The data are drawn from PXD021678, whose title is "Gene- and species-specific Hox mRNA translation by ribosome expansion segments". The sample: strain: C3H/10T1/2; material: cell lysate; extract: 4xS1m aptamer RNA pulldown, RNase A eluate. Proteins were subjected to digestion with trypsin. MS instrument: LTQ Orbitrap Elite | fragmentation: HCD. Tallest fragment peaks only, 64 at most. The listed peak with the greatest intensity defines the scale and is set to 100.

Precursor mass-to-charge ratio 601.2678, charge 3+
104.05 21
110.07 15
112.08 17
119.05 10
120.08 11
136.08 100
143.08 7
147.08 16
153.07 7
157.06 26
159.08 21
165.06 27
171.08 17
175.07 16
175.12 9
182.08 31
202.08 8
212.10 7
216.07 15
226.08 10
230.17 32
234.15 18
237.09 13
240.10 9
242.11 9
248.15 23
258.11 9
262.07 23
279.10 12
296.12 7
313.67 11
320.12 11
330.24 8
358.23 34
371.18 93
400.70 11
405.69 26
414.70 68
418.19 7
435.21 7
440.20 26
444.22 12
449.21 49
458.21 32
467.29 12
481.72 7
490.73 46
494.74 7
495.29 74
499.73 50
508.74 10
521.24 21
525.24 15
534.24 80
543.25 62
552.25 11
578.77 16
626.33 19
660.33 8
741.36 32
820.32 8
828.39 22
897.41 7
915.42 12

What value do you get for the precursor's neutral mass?
The calculation (m/z − 1.00728) × 3 returns 1800.782 Da.

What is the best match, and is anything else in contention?
#1 (tmt)-QHMDSSTSAASSSNY [high, 99%]

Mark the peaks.
104.05 [imm. M], 110.07 [imm. H], 136.08 [imm. Y], 143.08 [int(AA)], 147.08 [int(SS-CO)], 157.06 [int(SS-H2O)], 159.08 [int(SA)], 175.07 [int(SS)], 182.08 [y1], 202.08 [int(SN)], 230.17 [whole tag], 248.15 [b2++], 279.10 [y2-NH3], 296.12 [y2], 313.67 [b3++], 330.24 [a1], 358.23 [b1], 371.18 [b4++], 405.69 [b5-H2O++], 414.70 [b5++], 449.21 [b6-H2O++], 458.21 [b6++], 467.29 [a2], 495.29 [b2], 499.73 [b7-H2O++], 508.74 [b7++], 543.25 [b8-H2O++], 552.25 [b8++], 578.77 [b9-H2O++], 626.33 [b3], 741.36 [b4], 828.39 [b5], 897.41 [b6-H2O], 915.42 [b6]

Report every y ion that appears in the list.
y1 and y2.

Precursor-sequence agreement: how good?
Against the calculated m/z of 601.2669, the error is +1.6 ppm.

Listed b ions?
b1, b2, b3, b4, b5, b6, b7 and b8.